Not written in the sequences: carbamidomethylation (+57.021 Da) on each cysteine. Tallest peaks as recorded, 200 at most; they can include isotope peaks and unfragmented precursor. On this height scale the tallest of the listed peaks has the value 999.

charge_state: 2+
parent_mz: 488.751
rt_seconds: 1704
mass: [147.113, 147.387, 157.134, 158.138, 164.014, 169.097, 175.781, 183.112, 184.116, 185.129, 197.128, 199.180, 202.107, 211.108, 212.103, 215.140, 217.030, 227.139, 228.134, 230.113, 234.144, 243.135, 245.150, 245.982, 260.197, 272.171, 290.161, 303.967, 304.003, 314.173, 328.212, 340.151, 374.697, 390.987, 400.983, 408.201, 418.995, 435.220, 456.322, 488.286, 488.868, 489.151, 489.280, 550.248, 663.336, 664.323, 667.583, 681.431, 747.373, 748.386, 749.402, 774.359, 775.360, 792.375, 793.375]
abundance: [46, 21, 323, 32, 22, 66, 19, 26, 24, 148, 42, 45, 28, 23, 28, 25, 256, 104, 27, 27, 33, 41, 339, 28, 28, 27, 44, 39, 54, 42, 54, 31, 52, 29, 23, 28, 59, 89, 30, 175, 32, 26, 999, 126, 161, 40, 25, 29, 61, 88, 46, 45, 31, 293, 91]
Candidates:
1. ALELDSNSK (almost certain)
Formula: C40H69N11O17
Monoisotopic mass: 975.4873 Da
Explained intensity: 33%
Backbone bonds with an ion: 6 of 8
Source protein: Stress-induced-phosphoprotein 1 (stip1, Q5RKM3)
Residues: 453-461
Species: Danio rerio
Precursor neutral mass: 975.487 Da
Peak identities:
ion	m/z
a2	157.134
y7	792.375
y6	663.336
b2	185.129
y5	550.248
y7 13C	793.375
y4	435.220
y1	147.113
y7-H2O	774.359
b3	314.173
internal LE	243.135
y2	234.144
a2 13C	158.138
y7-H2O 13C	775.360
internal LE-CO	215.140

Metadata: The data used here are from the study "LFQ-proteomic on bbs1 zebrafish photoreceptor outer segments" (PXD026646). The sample analysed here came from Danio rerio. Recorded for this sample: material: photoreceptor outer segments (retina); genotype: wild type sibling; time: adult, 5 months; extract: sucrose gradient enriched outer segments. Peptides were generated by digestion with trypsin. Recorded with HCD fragmentation (instrument: Q Exactive HF).